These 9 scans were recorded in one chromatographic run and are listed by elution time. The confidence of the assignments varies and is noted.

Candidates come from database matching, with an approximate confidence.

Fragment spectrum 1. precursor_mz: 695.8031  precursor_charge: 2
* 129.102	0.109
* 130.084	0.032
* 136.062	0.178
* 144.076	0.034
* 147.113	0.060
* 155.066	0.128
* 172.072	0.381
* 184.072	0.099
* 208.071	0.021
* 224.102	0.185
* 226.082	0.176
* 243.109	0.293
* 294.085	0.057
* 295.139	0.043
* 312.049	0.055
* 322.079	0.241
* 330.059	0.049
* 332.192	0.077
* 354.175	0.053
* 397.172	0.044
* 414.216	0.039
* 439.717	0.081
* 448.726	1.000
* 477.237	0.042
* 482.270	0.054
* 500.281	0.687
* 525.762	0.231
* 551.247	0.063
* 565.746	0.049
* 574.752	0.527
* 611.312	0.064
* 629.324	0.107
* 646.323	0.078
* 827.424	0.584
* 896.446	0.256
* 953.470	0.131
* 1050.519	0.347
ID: NGAPGS[+79.9663]PTEPAGQK (99%)
Cleavages seen: 7 of 13
Fragment ions: y1-H2O 129.10, y1-NH3 130.08, a2 144.08, y1 147.11, b2 172.07, b3-NH3 226.08, b3 243.11, int PGS[+79.9663] 322.08, y3 332.19, int PAGQ 354.18, y8^2+ 414.22, y9-H3PO4^2+ 448.73, y10-H3PO4^2+ 477.24, y5 500.28, y11-H3PO4^2+ 525.76, y11-H2O^2+ 565.75, y11^2+ 574.75, y6-H2O 611.31, y6 629.32, y8 827.42, y9-H3PO4 896.45, y10-H3PO4 953.47, y11-H3PO4 1050.52

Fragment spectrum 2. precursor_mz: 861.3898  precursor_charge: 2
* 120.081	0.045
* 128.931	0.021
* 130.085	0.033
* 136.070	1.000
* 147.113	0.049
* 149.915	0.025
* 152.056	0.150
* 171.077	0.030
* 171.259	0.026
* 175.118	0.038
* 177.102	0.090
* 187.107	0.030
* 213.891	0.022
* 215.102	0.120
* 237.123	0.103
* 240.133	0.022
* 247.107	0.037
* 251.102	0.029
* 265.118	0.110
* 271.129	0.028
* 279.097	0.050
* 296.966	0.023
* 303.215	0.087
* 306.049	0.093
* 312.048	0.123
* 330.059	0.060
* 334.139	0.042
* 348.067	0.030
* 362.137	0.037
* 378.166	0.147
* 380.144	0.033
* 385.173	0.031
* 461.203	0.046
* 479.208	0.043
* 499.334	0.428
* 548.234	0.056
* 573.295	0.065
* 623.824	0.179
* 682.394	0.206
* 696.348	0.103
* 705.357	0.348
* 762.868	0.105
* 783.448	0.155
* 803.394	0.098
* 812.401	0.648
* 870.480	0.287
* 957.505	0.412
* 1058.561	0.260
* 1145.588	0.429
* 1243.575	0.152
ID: VDYTSTSSTGGS[+79.9663]PVRK (99%)
Cleavages seen: 6 of 15
Fragment ions: y1-NH3 130.09, y1 147.11, a2 187.11, b2 215.10, int YT-CO 237.12, int YT-H2O 247.11, int DY-CO 251.10, int YT 265.12, int DY 279.10, y2 303.22, int DYT-H2O 362.14, b3 378.17, int DYT 380.14, b4-H2O 461.20, b4 479.21, y4 499.33, b5-H2O 548.23, y12-H3PO4^2+ 573.30, y13-H3PO4^2+ 623.82, y7-H3PO4 682.39, y15-H3PO4^2+ 762.87, y8-H3PO4 783.45, precursor-H3PO4^2+ 812.40, y9-H3PO4 870.48, y10-H3PO4 957.51, y11-H3PO4 1058.56, y12-H3PO4 1145.59, y12 1243.58

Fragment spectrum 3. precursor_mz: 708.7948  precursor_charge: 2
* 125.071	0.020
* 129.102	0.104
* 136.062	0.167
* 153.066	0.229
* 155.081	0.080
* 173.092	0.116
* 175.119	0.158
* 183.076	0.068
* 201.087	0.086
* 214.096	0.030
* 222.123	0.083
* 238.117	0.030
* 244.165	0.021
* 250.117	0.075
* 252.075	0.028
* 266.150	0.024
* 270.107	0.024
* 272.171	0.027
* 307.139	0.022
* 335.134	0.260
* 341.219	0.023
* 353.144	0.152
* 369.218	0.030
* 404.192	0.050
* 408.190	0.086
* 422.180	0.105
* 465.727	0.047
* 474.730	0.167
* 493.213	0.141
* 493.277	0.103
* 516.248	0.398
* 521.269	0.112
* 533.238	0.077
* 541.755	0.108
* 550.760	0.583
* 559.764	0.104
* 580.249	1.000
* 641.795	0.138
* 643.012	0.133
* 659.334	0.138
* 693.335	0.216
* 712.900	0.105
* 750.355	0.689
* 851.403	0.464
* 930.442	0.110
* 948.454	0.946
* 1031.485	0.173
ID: EAST[+79.9663]PTGISASC[+57.0215]R (99%)
Cleavages seen: 9 of 12
Fragment ions: a2 173.09, y1 175.12, b2-H2O 183.08, b2 201.09, b3-H2O 270.11, y3 422.18, y9-H2O^2+ 465.73, y9^2+ 474.73, y4 493.21, y10-H3PO4^2+ 516.25, y11-H3PO4^2+ 559.76, y5 580.25, y6 693.34, y7 750.36, y8 851.40, y9-H2O 930.44, y9 948.45, y10-H3PO4 1031.49

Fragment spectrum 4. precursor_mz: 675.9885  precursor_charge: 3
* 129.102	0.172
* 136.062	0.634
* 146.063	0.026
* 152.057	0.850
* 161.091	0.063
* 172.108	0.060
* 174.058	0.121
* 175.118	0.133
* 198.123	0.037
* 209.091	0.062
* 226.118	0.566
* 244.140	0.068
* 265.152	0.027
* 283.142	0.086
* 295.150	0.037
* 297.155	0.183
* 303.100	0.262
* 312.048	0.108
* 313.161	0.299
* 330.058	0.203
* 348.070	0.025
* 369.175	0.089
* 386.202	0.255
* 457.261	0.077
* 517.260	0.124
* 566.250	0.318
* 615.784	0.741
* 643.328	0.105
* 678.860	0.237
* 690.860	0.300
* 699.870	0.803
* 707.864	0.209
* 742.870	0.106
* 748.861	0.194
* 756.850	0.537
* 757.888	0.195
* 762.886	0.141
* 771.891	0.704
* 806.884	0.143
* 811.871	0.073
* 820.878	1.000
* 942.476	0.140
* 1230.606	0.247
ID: RSS[+79.9663]PSARPPDVPGQQPQAA (80%) / RSSPS[+79.9663]ARPPDVPGQQPQAA (5%)
Same sequence; the site is what is uncertain.
Fragment ions for the first candidate: y2 161.09, int QP-CO 198.12, int QP 226.12, b2 244.14, int PGQ 283.14, int PQA 297.16, b3-H3PO4 313.16, y4-NH3 369.18, y4 386.20, b10-H3PO4^2+ 517.26, b10^2+ 566.25, b11^2+ 615.78, precursor-H3PO4^3+ 643.33, b14-H3PO4^2+ 707.86, b14^2+ 756.85, b15-H3PO4^2+ 771.89, b15-H2O^2+ 811.87, b15^2+ 820.88

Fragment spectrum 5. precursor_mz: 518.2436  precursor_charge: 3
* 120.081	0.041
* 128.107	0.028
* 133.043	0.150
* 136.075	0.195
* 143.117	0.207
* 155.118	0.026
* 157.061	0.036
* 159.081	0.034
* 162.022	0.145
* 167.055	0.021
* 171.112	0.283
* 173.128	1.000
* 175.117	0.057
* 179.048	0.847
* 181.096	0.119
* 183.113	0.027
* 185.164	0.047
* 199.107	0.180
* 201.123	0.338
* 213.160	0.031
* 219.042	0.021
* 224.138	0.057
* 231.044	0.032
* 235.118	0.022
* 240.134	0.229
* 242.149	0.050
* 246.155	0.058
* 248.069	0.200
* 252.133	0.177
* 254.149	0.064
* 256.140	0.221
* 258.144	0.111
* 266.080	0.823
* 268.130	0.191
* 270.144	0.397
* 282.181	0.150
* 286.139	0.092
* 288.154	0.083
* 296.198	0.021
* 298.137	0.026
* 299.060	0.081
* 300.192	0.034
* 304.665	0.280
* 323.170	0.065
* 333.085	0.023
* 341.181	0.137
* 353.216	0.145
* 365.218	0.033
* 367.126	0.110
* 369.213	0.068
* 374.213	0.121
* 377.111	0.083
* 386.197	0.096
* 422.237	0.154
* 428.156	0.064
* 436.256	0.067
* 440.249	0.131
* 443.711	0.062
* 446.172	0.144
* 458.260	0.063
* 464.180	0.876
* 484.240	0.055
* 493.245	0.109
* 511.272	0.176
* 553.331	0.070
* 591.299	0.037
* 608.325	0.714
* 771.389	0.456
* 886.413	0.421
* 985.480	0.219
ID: SLSS[+79.9663]LVDYPHQAR (55%) / SLS[+79.9663]SLVDYPHQAR (35%) / S[+79.9663]LSSLVDYPHQAR (10%)
Same sequence; the site is what is uncertain.
Fragment ions for the first candidate: immonium Y 136.08, a2 173.13, y1 175.12, b2-H2O 183.11, int LV-CO 185.16, b2 201.12, int LV 213.16, int PH 235.12, y2 246.16, y4^2+ 256.14, b3-H2O 270.14, b3 288.15, y5^2+ 304.67, y3 374.21, y6^2+ 386.20, y7^2+ 443.71, y8-H2O^2+ 484.24, y8^2+ 493.25, y4 511.27, y5-NH3 591.30, y5 608.33, y6 771.39, y7 886.41, y8 985.48

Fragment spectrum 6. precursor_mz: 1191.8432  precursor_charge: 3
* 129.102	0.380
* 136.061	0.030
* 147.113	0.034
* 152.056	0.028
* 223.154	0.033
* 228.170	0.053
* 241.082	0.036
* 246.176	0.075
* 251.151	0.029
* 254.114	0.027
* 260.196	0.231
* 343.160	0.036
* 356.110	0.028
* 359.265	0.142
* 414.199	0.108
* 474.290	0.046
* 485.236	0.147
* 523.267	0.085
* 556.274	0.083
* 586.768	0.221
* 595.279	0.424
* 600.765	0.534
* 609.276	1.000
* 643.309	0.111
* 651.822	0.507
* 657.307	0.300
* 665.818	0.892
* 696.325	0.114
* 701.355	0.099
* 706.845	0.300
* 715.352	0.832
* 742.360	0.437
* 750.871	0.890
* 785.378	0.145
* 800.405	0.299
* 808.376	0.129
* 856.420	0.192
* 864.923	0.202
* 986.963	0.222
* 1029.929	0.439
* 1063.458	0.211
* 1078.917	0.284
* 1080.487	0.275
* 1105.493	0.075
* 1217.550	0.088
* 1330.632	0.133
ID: C[+57.0215]GSGPVHISGQHLVAVEEDAES[+79.9663]EDEEEEDVKL (90%)
Cleavages seen: 13 of 31
Fragment ions: int HI-CO 223.15, int VK 228.17, int HI 251.15, y2 260.20, y3 359.27, y4 474.29, b12-NH3^2+ 600.77, b12^2+ 609.28, b13-NH3^2+ 657.31, b13^2+ 665.82, b14-NH3^2+ 706.85, b14^2+ 715.35, b15-NH3^2+ 742.36, b15^2+ 750.87, b16^2+ 800.41, b8 808.38, b17-NH3^2+ 856.42, b17^2+ 864.92, b19^2+ 986.96, b11-NH3 1063.46, b11 1080.49, y9 1105.49, b12 1217.55, b13 1330.63

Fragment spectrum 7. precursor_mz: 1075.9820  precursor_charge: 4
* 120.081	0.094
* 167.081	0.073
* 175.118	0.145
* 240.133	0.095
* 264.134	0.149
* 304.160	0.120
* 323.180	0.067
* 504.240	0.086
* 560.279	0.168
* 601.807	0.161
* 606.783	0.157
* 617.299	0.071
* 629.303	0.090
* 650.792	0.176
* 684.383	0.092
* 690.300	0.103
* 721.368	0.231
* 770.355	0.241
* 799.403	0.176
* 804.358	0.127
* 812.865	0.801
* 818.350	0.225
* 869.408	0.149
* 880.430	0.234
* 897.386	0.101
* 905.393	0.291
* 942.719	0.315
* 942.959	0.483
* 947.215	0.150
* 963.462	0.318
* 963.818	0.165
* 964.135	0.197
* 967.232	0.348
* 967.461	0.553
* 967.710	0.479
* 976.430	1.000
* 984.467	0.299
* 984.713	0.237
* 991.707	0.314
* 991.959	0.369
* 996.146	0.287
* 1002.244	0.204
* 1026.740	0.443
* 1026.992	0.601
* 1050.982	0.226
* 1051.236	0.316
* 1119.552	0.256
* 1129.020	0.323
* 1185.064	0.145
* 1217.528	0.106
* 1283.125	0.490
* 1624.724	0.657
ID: AVS[+79.9663]PPHLDGPPS[+79.9663]PRS[+79.9663]PVIGSEVFLPNSNHVASGAGEAEER (80%) / anything else (20%)
Fragment ions: immonium F 120.08, y1 175.12, b3-H3PO4 240.13, y2 304.16, y4 504.24, int PPHLD 560.28, y12^2+ 606.78, int PPHLDG 617.30, b7-H3PO4 684.38, y6 690.30, b8-H3PO4 799.40, y16-NH3^2+ 804.36, y16^2+ 812.87, y8 818.35, y17^2+ 869.41, b8 897.39, y9 905.39, y18^2+ 942.96, y10 976.43, y37^4+ 991.71, y37^4+ 13C 991.96, y28^3+ 996.15, y22^2+ 1129.02, b12-H3PO4 1217.53, y16 1624.72

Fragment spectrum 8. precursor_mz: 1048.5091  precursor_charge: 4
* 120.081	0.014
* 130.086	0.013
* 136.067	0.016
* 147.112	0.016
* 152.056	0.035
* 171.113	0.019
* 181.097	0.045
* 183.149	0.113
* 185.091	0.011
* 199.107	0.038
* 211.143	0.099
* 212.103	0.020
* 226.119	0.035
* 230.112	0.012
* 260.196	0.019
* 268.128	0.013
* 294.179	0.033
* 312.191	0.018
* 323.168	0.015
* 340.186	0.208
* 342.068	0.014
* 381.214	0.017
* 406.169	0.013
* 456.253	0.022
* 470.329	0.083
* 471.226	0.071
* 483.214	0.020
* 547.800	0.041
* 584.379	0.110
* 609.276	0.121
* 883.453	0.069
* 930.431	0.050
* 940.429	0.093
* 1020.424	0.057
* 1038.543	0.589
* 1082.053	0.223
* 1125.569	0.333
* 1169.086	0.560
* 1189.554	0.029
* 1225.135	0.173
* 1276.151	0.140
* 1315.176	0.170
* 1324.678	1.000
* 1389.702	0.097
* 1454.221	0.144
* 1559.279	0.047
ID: SSS[+79.9663]PTSSLTQPIEM[+15.9949]PTLSSSPTEERPTVGPGQQDNPLLK via the M+1 peak (55%) / SS[+79.9663]SPTSSLTQPIEM[+15.9949]PTLSSSPTEERPTVGPGQQDNPLLK via the M+1 peak (15%) / S[+79.9663]SSPTSSLTQPIEM[+15.9949]PTLSSSPTEERPTVGPGQQDNPLLK via the M+1 peak (10%) / anything else (20%)
Same sequence; the site is what is uncertain.
Fragment ions for the first candidate: y1-NH3 130.09, y1 147.11, int PT-CO 171.11, int PT-H2O 181.10, int PI-CO 183.15, int SP 185.09, int PT 199.11, int PI 211.14, int NP 212.10, int QP 226.12, int TQ 230.11, y2 260.20, int PTL-H2O 294.18, int PTL 312.19, int PIE 340.19, b3 342.07, y4 470.33, y5 584.38, y25^3+ 883.45, y19^2+ 1038.54, y20^2+ 1082.05, y21^2+ 1125.57, y22^2+ 1169.09, y24^2+ 1276.15, y25^2+ 1324.68, y29-NH3^2+ 1559.28

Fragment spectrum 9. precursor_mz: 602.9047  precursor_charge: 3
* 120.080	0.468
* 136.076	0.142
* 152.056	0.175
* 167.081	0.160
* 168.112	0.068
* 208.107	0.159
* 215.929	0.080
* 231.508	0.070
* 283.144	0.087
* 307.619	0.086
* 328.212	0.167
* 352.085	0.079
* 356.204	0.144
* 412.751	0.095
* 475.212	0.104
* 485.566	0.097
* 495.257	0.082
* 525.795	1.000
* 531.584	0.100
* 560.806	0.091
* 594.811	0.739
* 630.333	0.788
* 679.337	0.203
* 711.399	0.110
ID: S[+79.9663]S[+79.9663]PASS[+79.9663]PELPWRPR (25%) / SS[+79.9663]PAS[+79.9663]S[+79.9663]PELPWRPR (20%) / S[+79.9663]S[+79.9663]PAS[+79.9663]SPELPWRPR (5%) / S[+79.9663]SPAS[+79.9663]S[+79.9663]PELPWRPR (5%) / anything else (45%)
Same sequence; the site is what is uncertain.
Fragment ions for the first candidate: y5^2+ 356.20, y6^2+ 412.75, y8^2+ 525.80, y11-H2O^2+ 679.34, y5 711.40

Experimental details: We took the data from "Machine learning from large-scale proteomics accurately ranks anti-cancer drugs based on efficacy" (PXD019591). The material is from Homo sapiens. Digestion enzyme: trypsin. Note that the instrument was Q Exactive Plus.